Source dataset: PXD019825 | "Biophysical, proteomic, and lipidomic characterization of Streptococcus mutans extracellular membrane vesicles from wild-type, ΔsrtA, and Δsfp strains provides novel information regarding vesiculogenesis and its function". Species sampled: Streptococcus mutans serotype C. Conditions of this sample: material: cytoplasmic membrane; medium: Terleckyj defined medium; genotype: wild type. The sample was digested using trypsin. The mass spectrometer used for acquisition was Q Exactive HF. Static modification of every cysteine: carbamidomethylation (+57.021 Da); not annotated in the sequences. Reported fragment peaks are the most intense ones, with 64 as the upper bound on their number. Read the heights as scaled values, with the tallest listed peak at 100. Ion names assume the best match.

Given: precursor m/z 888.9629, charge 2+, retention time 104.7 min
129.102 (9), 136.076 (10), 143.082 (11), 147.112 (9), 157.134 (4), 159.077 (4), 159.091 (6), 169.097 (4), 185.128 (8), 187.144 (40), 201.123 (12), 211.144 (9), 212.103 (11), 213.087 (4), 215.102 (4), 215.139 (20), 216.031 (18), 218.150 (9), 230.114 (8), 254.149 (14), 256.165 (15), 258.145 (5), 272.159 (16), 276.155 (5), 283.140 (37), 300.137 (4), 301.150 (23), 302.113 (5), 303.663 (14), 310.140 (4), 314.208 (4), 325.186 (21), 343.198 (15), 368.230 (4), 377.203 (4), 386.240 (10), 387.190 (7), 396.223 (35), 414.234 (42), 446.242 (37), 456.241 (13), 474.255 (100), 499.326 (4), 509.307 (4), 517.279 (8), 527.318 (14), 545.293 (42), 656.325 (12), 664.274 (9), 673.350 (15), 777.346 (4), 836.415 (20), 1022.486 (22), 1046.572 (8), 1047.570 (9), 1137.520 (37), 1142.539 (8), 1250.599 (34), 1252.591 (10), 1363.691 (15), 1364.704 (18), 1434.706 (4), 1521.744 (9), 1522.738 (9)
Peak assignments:
mz,ion
147.112,y(1)
276.155,y(2)
377.203,y(3)
474.255,y(4)
545.293,y(5)
673.350,y(6)
836.415,y(7)
1022.486,y(8)
1137.520,y(9)
1250.599,y(10)
1363.691,y(11)
1521.744,y(13)
143.082,b(2)
256.165,b(3)
343.198,b(4)
414.234,b(5)
527.318,b(6)
129.102,y(1)-H2O
258.145,y(2)-H2O
456.241,y(4)-H2O
656.325,y(6)-NH3
325.186,b(4)-H2O
396.223,b(5)-H2O
509.307,b(6)-H2O
386.240,a(5)
499.326,a(6)
157.134,int. AI-CO
159.077,int. SA
169.097,int. AP
185.128,int. AI
201.123,int. IS
254.149,int. AIS-H2O
272.159,int. AIS
302.113,int. DW
136.076,imm. Y
159.091,imm. W
1364.704,y(11) iso1
1522.738,y(13) iso1
Call: AAISAILDWYQAPTEK (0.99)
PTMs: none | Calculated mass: 1775.9094 Da | Precursor mass error: +1.0 ppm | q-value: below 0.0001 | Protein's organism: Streptococcus mutans